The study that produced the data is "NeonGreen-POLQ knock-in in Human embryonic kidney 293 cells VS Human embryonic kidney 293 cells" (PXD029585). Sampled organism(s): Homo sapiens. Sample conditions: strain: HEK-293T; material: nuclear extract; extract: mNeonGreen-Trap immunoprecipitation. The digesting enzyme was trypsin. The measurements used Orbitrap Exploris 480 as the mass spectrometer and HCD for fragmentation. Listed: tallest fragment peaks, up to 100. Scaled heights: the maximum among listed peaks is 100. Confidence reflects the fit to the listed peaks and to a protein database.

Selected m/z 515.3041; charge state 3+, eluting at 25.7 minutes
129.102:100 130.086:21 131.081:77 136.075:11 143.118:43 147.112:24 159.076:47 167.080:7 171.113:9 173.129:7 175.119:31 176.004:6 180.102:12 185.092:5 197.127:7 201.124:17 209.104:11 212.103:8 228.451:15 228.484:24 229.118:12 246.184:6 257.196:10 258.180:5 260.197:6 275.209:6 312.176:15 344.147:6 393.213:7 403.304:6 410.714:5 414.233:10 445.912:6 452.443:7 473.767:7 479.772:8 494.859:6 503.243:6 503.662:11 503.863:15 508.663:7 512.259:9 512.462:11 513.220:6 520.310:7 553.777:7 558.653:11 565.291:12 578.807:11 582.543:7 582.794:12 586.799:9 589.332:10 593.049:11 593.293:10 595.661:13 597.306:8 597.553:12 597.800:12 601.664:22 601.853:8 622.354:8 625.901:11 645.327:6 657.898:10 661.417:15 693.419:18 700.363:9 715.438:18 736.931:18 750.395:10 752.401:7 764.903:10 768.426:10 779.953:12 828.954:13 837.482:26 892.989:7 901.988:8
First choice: ASAILRSQKPVM[Oxidation]VK
ID confidence: 0.99
Modified residues: oxidation on M12
Elemental formula: C67H122N20O19S
Monoisotopic mass: 1542.8916 Da
Error: -0.7 ppm
Share of listed intensity explained: 36%
Bond coverage: 8 of 13
Organism: Homo sapiens
Labelled peaks: 129.102 -> y1-H2O, 130.086 -> y1-NH3, 131.081 -> a2, 147.112 -> y1, 159.076 -> b2, 212.103 -> b3-H2O, 246.184 -> y2, 393.213 -> y3, 414.233 -> b8^2, 589.332 -> y5, 625.901 -> y11-CH4SO^2, 657.898 -> y11^2, 661.417 -> y12-CH4SO^2, 693.419 -> y12^2, 736.931 -> y13^2